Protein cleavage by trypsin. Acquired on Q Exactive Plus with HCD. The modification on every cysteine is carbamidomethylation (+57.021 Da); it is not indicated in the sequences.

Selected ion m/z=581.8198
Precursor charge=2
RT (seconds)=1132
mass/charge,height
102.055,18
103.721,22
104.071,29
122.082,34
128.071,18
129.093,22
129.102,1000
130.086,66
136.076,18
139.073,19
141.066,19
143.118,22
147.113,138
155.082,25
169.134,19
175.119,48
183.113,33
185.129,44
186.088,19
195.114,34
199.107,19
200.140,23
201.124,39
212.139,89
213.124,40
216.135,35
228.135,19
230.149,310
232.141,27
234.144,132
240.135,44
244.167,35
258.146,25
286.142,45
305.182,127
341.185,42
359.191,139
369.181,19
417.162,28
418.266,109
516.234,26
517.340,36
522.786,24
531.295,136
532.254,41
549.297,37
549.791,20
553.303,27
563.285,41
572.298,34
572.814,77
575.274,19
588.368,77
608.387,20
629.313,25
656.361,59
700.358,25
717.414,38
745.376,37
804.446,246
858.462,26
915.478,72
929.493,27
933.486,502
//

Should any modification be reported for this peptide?
Modifications to report: none.

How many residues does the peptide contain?
Residues: 11.

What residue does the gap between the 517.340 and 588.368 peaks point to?
Taking the difference yields 71.028, in agreement with alanine (A), residue mass 71.037.

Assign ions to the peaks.
y1 +K: 147.11
y2 +S: 234.14
y3 +A: 305.18
y4 +L: 418.27
y5 +V: 517.34
y6 +A: 588.37
y7 +E: 717.41
y8 +S: 804.45
y9 +E: 933.49
y10 2+ +K: 531.30
b2 +TK: 230.15
b3 +E: 359.19
b7: 745.38
b8 +L: 858.46
b9 +A: 929.49
y1-H2O: 129.10
y1-NH3: 130.09
y2-H2O: 216.14
y9-H2O: 915.48
y10-NH3 2+: 522.79
b2-H2O: 212.14
b2-NH3: 213.12
b3-H2O: 341.19
precursor-H2O 2+: 572.81
internal-LA: 185.13
internal-KE-H2O: 240.14
internal-KE: 258.15
internal-ESEA: 417.16
immonium E: 102.06

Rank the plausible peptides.
1. TKESEAVLASK | secure, 99%

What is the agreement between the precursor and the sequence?
We calculate m/z 581.8193, so the error is +0.8 ppm.

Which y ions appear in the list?
y1, y2, y3, y4, y5, y6, y7, y8, y9 and y10.